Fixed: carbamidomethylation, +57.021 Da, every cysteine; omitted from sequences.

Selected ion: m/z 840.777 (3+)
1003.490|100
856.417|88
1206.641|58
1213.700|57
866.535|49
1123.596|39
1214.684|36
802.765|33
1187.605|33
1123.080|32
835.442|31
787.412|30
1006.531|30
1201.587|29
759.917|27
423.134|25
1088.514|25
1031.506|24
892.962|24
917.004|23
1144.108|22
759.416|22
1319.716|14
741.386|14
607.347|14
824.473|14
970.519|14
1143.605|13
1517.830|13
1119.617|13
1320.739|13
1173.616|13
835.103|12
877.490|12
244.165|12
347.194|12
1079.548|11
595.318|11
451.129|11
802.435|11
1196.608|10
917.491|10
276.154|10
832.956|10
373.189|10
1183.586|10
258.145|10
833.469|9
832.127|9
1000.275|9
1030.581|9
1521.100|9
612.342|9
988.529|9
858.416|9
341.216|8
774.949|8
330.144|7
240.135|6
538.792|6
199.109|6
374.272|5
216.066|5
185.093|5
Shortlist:
1) DRQVLEDFPTISLEFRNLAEK	99%
Modified residues: none
Elemental formula: C112H178N30O36
Monoisotopic mass: 2519.3020 Da
Share of listed intensity explained: 50%
Cleavages seen: 13 of 20
Protein's organism: Homo sapiens
Measured neutral mass: 2519.309 Da
Order taken from the database: R2-L5, P9-T10, F15-L18
Annotation:
1003.490|100 <b8>
856.417|88 <b7>
1206.641|58 <y10>
1213.700|57 <unassigned>
866.535|49 <unassigned>
1123.596|39 <unassigned>
1214.684|36 <unassigned>
802.765|33 <unassigned>
1187.605|33 <b20²⁺>
1123.080|32 <b19²⁺>
835.442|31 <precursor-NH3³⁺ isotope>
787.412|30 <unassigned>
1006.531|30 <y8>
1201.587|29 <b10>
759.917|27 <y13²⁺ isotope>
423.134|25 <unassigned>
1088.514|25 <unassigned>
1031.506|24 <unassigned>
892.962|24 <unassigned>
917.004|23 <unassigned>
1144.108|22 <unassigned>
759.416|22 <y13²⁺>
1319.716|14 <y11>
741.386|14 <b6>
607.347|14 <unassigned>
824.473|14 <unassigned>
970.519|14 <unassigned>
1143.605|13 <unassigned>
1517.830|13 <y13>
1119.617|13 <y9>
1320.739|13 <unassigned>
1173.616|13 <unassigned>
835.103|12 <precursor-NH3³⁺>
877.490|12 <y7>
244.165|12 <unassigned>
347.194|12 <y3>
1079.548|11 <unassigned>
595.318|11 <b5-NH3>
451.129|11 <unassigned>
802.435|11 <y20³⁺>
1196.608|10 <unassigned>
917.491|10 <unassigned>
276.154|10 <y2>
832.956|10 <y14²⁺>
373.189|10 <unassigned>
1183.586|10 <b10-H2O>
258.145|10 <y2-H2O>
833.469|9 <unassigned>
832.127|9 <unassigned>
1000.275|9 <unassigned>
1030.581|9 <unassigned>
1521.100|9 <unassigned>
612.342|9 <b5>
988.529|9 <y8-H2O>
858.416|9 <unassigned>
341.216|8 <int QVL>
774.949|8 <unassigned>
330.144|7 <unassigned>
240.135|6 <unassigned>
538.792|6 <unassigned>
199.109|6 <int PT>
374.272|5 <unassigned>
216.066|5 <unassigned>
185.093|5 <unassigned>

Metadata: The analysed material came from Homo sapiens. Experimental condition: strain: U2OS; treatment: hydroxyurea; time: 2 h; extract: His10-SUMO-2 conjugate purification (denaturing). The digesting enzyme was trypsin. Tandem mass spectra were obtained by HCD.